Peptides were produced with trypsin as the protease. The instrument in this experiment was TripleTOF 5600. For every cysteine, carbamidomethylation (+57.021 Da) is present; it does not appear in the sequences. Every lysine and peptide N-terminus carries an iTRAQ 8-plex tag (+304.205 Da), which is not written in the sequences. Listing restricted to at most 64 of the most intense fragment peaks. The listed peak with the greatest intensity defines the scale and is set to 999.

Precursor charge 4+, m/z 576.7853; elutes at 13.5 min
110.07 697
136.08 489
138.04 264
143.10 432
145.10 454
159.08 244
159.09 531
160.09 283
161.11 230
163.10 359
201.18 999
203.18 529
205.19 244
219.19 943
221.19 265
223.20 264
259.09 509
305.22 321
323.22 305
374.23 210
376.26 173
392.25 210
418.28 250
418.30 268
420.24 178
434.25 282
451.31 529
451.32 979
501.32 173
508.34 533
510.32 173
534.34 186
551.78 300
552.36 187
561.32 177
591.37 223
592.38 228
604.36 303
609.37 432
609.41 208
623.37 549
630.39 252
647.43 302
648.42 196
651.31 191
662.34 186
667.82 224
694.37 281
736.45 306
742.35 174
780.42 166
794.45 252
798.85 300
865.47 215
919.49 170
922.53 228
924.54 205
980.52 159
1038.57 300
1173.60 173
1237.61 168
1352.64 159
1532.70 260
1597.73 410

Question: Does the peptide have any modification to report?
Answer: Yep: oxidation on M2.

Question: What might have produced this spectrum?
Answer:
- LM[Oxidation]EVHGDYSEDVGTK (confidence 99%)

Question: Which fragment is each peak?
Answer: 451.32 [y1], 552.36 [y2], 609.37 [y3], 418.30 [b1], 694.37 [b3], 551.78 [b7++], 1352.64 [b9], 798.85 [b11++], 534.34 [y2-H2O], 591.37 [y3-H2O], 667.82 [b9-H2O++], 1532.70 [b11-CH4SO], 110.07 [immonium H], 136.08 [immonium Y]

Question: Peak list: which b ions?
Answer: b1, b3, b7, b9 and b11.

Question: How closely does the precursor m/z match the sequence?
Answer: Theoretical m/z 576.7964; mass error -19.2 ppm.